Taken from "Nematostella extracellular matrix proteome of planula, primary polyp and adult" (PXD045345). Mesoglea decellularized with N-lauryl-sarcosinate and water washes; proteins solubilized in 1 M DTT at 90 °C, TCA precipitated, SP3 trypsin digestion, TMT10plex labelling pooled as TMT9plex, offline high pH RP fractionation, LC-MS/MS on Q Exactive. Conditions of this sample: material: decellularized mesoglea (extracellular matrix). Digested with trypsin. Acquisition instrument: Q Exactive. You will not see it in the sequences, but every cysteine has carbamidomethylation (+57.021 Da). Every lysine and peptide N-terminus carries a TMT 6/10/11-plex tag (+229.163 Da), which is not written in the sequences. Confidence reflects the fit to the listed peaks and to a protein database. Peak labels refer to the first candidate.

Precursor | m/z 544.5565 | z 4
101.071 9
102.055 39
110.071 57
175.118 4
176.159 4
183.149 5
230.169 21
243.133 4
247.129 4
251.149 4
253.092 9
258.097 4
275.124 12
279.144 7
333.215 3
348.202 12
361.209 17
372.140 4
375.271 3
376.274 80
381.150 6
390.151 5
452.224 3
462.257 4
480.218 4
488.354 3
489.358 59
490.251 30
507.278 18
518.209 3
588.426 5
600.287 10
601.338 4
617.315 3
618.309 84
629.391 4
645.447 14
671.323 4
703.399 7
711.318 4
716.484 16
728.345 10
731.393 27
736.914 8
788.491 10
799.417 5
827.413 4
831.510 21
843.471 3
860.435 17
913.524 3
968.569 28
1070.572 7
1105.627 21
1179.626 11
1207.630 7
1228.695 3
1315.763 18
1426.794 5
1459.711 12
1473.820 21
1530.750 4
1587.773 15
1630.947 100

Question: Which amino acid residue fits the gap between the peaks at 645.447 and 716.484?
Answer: A residue mass of 71.037, that of alanine (A), matches the observed gap of 71.037.

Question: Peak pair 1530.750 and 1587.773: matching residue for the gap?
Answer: They sit 57.023 apart, and that matches glycine (G) (residue mass 57.021).

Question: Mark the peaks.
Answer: Imm-Q 101.07, Imm-E 102.06, Imm-H 110.07, cleaved tag 230.17, internal-LE 243.13, internal-HH-CO 247.13, internal-IH 251.15, internal-HD 253.09, internal-HH 275.12, a1 333.22, internal-PIH 348.20, b1 361.21, y1 376.27, internal-HDAG 381.15, internal-HHD 390.15, a2 462.26, y2 489.36, b2 490.25, y3 588.43, internal-PIHHD 600.29, b3 618.31, y4 645.45, internal-PIHHDA 671.32, a4 703.40, y5 716.48, b4 731.39, y6 831.51, y13++ 843.47, b5 860.44, y7 968.57, b7 1070.57, y8 1105.63, b8 1207.63, y10 1315.76, y11-H2O 1426.79, b10 1459.71, b11 1530.75, b12 1587.77

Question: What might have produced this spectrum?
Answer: MEQLEPIHHDAGVIK
Confidence: 99%
Lower-ranked matches: none